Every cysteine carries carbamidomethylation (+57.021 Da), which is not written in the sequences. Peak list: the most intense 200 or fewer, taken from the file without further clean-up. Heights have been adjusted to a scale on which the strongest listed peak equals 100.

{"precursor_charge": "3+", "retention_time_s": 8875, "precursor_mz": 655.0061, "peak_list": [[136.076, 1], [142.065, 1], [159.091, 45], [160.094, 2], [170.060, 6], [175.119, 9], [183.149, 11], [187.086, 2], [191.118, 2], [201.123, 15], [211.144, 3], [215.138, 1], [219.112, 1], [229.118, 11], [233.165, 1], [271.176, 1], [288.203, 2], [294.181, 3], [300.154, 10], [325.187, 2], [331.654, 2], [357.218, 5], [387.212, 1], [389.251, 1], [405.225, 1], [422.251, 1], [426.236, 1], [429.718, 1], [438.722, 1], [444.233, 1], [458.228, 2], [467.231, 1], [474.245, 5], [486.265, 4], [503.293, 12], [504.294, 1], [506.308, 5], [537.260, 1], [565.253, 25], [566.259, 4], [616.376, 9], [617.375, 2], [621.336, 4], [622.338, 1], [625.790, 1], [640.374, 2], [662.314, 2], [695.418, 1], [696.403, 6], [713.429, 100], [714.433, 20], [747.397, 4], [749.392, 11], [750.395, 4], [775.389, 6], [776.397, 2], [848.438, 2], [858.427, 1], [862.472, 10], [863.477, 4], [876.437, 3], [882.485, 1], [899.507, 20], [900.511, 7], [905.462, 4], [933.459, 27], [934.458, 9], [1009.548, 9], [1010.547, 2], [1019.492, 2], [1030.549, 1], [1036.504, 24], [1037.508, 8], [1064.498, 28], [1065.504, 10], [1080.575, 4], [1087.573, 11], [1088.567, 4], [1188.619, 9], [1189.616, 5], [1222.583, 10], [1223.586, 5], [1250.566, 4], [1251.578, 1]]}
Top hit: RFTCPLTGMWPINTLR
Certainty: 99%
Mods: only the fixed ones
Chemical formula: C88H139N25O22S2
Calculated monoisotopic mass: 1961.9968 Da
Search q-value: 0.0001
Peak identities: imm W (159.091), imm W iso1 (160.094), y1 (175.119), internal PL-28 (183.149), internal PL (211.144), internal LT (215.138), y2-17 (271.176), y2 (288.203), internal PIN (325.187), b5(2+) (331.654), y6(2+) (357.218), b3-18 (387.212), y3 (389.251), b3 (405.225), internal PINT (426.236), b7-18(2+) (429.718), b7(2+) (438.722), b8-18(2+) (458.228), b8(2+) (467.231), y4-17 (486.265), y4 (503.293), y4 iso1 (504.294), a4 (537.260), b4 (565.253), b4 iso1 (566.259), y5 (616.376), y5 iso1 (617.375), b10(2+) (625.790), y6-18 (695.418), y6-17 (696.403), y6 (713.429), y6 iso1 (714.433), a6 (747.397), b6 (775.389), b6 iso1 (776.397), a7 (848.438), b7-18 (858.427), b7 (876.437), y7-17 (882.485), y7 (899.507), y7 iso1 (900.511), a8 (905.462), b8 (933.459), b8 iso1 (934.458), y8 (1030.549), a9 (1036.504), a9 iso1 (1037.508), b9 (1064.498), b9 iso1 (1065.504), y9 (1087.573), y9 iso1 (1088.567), y10 (1188.619), y10 iso1 (1189.616), a10 (1222.583), a10 iso1 (1223.586), b10 (1250.566), b10 iso1 (1251.578)

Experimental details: Proteolytic enzyme: trypsin. Instrument = Q Exactive Plus.